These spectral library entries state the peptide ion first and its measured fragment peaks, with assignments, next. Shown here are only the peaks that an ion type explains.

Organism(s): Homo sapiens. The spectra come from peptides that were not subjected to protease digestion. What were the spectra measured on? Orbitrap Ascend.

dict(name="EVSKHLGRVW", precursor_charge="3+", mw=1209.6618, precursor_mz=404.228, mz=np.array([517.288, 767.432, 630.372, 1006.577, 982.559, 110.071, 282.150, 201.124]), intensity=np.array([100, 99, 80, 69, 46, 39, 22, 20]), ion=["y4", "y6", "y5", "b9", "y8", "imm H", "b5-H2O 2+", "a2"])
Match confidence: very strong, 99%